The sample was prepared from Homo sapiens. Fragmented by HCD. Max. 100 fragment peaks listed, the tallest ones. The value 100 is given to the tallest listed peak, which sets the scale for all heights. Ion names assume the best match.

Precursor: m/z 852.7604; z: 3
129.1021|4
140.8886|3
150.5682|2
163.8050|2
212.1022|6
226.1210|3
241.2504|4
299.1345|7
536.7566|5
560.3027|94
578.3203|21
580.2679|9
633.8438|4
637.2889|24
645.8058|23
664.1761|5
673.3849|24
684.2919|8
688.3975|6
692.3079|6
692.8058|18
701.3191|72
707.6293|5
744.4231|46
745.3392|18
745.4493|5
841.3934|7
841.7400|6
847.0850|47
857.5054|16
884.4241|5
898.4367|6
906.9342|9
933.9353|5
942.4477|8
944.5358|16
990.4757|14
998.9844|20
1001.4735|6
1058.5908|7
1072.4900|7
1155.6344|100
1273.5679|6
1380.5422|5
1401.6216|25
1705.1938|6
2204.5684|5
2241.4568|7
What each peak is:
560.3027: y6+
673.3849: y7+ +L
744.4231: y8+ +A
857.5054: y9+ +I
944.5358: y10+ +S
1058.5908: y11+ +N
1155.6344: y12+ +P
578.3203: y12++
745.3392: b6+
1001.4735: b8+ +QQ
1072.4900: b9+ +A
536.7566: b9++
580.2679: b10++ +S
1273.5679: b11+ +N
637.2889: b11++
1401.6216: b12+ +Q
701.3191: b12++
906.9342: b16++
942.4477: b17++ +A
998.9844: b18++ +L
129.1021: y1-H2O+
633.8438: y13-NH3++
692.3079: b12-H2O++
692.8058: b12-NH3++
933.9353: b17-NH3++
990.4757: b18-NH3++
847.0850: parent-NH3+++
212.1022: internal-PN
299.1345: internal-PNS
Best hit: KSREEDQQASNQPNSIALPGTSAK
ID confidence: very strong
Modifications: none
Molecular formula: C104H174N34O41
Precursor mass error: +0.7 ppm
Share of listed intensity explained: 85%
Bonds covered: 12 of 23
Source protein: Developmental pluripotency-associated protein 4 (DPPA4, Q7L190)
Precursor neutral mass: 2555.259 Da
Residues the ladder does not order: K1-D6, P19-K24